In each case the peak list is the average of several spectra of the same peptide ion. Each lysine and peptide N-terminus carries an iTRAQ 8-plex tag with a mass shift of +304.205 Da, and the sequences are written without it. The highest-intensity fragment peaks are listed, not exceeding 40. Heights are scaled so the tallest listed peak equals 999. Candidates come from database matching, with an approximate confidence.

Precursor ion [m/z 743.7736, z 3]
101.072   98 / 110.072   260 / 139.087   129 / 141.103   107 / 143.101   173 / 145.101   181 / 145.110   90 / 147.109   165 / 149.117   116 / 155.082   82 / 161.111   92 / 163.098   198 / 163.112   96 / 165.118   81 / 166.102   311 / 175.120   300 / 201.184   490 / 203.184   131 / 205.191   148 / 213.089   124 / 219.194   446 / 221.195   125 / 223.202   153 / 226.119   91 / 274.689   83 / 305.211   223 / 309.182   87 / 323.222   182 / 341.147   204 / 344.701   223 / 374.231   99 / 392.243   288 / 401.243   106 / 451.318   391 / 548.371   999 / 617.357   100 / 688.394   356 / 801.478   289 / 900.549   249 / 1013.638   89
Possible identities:
  SPQAIVITGGPDQIPK: high
Modified residues: only the fixed ones
Elemental formula: C86[13C]14H169N25[15N]2O29
Bond coverage: 8 of 15
Species: Escherichia coli
Peak labels:
101.072   98 imm. Q / 110.072   260 ? / 139.087   129 ? / 141.103   107 ? / 143.101   173 ? / 145.101   181 ? / 145.110   90 ? / 147.109   165 ? / 149.117   116 ? / 155.082   82 ? / 161.111   92 ? / 163.098   198 ? / 163.112   96 ? / 165.118   81 ? / 166.102   311 ? / 175.120   300 ? / 201.184   490 ? / 203.184   131 ? / 205.191   148 ? / 213.089   124 ? / 219.194   446 ? / 221.195   125 ? / 223.202   153 ? / 226.119   91 ? / 274.689   83 y2^2 / 305.211   223 intact tag / 309.182   87 ? / 323.222   182 ? / 341.147   204 int. PDQ / 344.701   223 ? / 374.231   99 ? / 392.243   288 b1 / 401.243   106 ? / 451.318   391 y1 / 548.371   999 y2 / 617.357   100 b3 / 688.394   356 b4 / 801.478   289 b5 / 900.549   249 b6 / 1013.638   89 b7

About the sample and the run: Sample organism: Escherichia coli. Fragment ions were generated by HCD.